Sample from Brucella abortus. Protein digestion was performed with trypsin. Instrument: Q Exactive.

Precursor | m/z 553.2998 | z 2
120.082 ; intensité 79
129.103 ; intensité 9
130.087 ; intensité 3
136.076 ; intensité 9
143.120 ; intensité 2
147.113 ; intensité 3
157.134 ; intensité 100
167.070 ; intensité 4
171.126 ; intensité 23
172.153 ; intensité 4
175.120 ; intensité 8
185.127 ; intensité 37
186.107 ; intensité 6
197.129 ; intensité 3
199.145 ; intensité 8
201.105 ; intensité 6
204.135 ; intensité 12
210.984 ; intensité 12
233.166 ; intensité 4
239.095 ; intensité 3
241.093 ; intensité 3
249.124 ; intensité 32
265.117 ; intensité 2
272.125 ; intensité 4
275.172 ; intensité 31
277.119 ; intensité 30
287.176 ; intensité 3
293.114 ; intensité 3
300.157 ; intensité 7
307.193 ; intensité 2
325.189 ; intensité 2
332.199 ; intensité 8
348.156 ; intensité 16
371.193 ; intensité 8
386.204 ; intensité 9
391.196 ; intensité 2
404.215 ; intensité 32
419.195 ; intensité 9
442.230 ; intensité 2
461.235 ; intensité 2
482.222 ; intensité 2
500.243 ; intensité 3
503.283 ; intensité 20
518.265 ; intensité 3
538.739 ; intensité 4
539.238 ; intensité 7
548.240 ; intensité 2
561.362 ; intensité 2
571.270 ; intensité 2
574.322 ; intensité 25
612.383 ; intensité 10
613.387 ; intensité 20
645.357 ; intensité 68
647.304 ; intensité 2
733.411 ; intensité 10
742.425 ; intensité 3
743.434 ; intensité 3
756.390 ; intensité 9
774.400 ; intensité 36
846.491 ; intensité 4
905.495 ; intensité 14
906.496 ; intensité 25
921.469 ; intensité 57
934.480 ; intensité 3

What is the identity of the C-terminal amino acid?
Lysine, i.e. K.

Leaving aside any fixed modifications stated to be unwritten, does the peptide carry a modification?
No reportable modification.

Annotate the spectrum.
m/z 147.113: y1 +K
m/z 204.135: y2 +G
m/z 275.172: y3 +A
m/z 404.215: y4 +E
m/z 503.283: y5 +V
m/z 574.322: y6 +A
m/z 645.357: y7 +A
m/z 774.400: y8 +E
m/z 921.469: y9 +F
m/z 185.127: b2 +AI
m/z 332.199: b3 +F
m/z 129.103: y1-18
m/z 130.087: y1-17
m/z 386.204: y4-18
m/z 756.390: y8-18
m/z 157.134: a2
m/z 249.124: int(FE-28)
m/z 272.125: int(EAA)
m/z 277.119: int(FE)
m/z 300.157: int(AVE)
m/z 348.156: int(FEA)
m/z 371.193: int(EAAV)
m/z 419.195: int(FEAA)
m/z 120.082: Imm-F

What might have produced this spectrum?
{"AIFEAAVEAGK": "99%"}

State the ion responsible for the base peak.
Peak at m/z 157.134, assigned a2: the first 2 residues (AI), charge 1+, minus CO.

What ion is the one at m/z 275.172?
The identity of the m/z 275.172 peak is y3: the last 3 residues (AGK), charge 1+.

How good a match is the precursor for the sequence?
With a calculated m/z of 553.2980, the error comes to +3.2 ppm.